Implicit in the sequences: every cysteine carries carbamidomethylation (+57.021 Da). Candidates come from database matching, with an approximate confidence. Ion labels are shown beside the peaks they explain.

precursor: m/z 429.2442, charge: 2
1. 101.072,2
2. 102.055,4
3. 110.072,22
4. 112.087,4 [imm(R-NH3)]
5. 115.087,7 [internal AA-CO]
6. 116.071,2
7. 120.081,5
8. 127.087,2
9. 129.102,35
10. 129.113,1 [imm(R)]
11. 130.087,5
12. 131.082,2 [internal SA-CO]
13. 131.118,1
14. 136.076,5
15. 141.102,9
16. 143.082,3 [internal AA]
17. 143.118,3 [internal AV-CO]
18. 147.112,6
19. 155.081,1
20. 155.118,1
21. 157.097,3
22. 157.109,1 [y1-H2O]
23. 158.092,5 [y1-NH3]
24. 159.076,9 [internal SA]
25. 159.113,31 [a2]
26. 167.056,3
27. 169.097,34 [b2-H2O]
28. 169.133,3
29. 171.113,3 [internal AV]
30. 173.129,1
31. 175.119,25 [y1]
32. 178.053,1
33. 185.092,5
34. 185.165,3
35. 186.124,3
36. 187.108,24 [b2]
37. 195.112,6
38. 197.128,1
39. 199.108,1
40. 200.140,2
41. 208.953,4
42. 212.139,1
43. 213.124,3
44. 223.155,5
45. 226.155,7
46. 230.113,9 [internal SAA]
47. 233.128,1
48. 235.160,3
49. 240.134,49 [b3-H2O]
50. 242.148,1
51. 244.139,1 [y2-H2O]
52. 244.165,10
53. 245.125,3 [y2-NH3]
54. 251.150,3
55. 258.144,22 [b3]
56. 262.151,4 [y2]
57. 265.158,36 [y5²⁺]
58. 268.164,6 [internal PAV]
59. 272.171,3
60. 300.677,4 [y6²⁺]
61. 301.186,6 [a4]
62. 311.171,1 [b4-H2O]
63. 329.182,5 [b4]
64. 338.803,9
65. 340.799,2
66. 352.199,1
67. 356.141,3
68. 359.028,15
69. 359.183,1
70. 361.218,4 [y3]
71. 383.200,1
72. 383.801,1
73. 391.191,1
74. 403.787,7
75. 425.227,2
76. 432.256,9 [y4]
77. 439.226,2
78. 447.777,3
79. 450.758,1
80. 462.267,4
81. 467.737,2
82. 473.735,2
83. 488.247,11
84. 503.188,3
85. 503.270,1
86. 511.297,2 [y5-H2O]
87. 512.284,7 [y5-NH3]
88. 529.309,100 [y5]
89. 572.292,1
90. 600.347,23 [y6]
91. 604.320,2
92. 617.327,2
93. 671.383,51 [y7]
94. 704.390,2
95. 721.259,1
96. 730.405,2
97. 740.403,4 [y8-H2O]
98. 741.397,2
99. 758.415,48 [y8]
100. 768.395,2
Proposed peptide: VSAAPAVSR - secure, 99%
Modified residues: none | Elemental formula: C36H64N12O12 | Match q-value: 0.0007

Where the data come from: The biological material was derived from Mus musculus. Digestion: trypsin. What were the spectra measured on? Q Exactive.